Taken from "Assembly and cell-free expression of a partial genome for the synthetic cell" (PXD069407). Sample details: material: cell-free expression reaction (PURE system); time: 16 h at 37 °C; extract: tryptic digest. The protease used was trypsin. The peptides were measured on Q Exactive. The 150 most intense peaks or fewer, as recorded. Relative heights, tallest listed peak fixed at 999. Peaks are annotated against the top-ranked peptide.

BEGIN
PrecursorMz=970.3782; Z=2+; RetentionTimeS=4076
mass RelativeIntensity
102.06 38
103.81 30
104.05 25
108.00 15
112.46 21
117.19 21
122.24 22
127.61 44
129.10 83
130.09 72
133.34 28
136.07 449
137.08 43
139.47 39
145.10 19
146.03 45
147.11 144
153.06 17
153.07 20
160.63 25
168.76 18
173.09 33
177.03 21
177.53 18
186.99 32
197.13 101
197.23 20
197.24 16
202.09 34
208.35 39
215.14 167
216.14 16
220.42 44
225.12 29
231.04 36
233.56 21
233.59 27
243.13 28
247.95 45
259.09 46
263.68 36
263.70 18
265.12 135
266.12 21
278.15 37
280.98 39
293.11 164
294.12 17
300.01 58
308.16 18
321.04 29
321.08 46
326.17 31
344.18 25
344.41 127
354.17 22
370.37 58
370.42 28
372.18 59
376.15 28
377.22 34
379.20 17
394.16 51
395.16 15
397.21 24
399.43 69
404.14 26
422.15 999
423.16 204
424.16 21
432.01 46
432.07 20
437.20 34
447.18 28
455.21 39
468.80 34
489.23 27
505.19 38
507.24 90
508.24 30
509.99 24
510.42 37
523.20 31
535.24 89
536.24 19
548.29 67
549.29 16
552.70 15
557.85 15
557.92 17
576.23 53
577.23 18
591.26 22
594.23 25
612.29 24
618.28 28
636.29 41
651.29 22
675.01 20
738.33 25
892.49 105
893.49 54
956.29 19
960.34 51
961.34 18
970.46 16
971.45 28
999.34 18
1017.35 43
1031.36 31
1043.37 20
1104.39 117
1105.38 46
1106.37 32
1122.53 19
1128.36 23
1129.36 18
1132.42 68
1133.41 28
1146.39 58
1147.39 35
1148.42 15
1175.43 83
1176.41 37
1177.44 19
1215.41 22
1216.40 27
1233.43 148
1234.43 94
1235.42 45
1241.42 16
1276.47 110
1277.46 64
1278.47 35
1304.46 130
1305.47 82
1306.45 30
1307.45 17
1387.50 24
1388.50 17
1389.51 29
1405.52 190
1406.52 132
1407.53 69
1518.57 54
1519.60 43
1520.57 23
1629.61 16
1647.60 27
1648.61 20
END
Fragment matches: imm E at 102.06, imm M at 104.05, y1-H2O at 129.10, y1-NH3 at 130.09, imm Y at 136.07, imm Y M+1 at 137.08, internal TA-CO at 145.10, y1 at 147.11, internal TA at 173.09, internal IT-H2O at 197.13, internal IT at 215.14, internal IT M+1 at 216.14, internal EI-H2O at 225.12, internal EI at 243.13, internal EE at 259.09, a2 at 265.12, a2 M+1 at 266.12, y2 at 278.15, b2 at 293.11, b2 M+1 at 294.12, internal EIT-H2O at 326.17, internal EIT at 344.18, internal EEI-H2O at 354.17, internal EEI at 372.18, y3 at 377.22, a3 at 394.16, a3 M+1 at 395.16, b3-H2O at 404.14, b3 at 422.15, b3 M+1 at 423.16, b3 M+2 at 424.16, a4 at 507.24, b4 at 535.24, b4 M+1 at 536.24, y5 at 548.29, y5 M+1 at 549.29, b5-H2O at 618.28, b5 at 636.29, y6 at 651.29, y7 at 738.33, y8 at 1146.39, y8 M+1 at 1147.39, y9-H2O at 1215.41, y9-NH3 at 1216.40, y9 at 1233.43, y9 M+1 at 1234.43, y10 at 1304.46, y10 M+1 at 1305.47, y11-H2O at 1387.50, y11-H2O M+1 at 1388.50, y11 at 1405.52, y11 M+1 at 1406.52, y11 M+2 at 1407.53, y12 at 1518.57, y13-H2O at 1629.61
Potential peptides: {"YEEITASC[+305.0682]SCGNVMK": "90%"}
Molecular formula: C76H122N20O31S4; Mass error: -2.5 ppm; Matched intensity: 59%; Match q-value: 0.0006; Source protein: Large ribosomal subunit protein bL31 (rpmE, P0A7N0); Observed mass: 1938.742 Da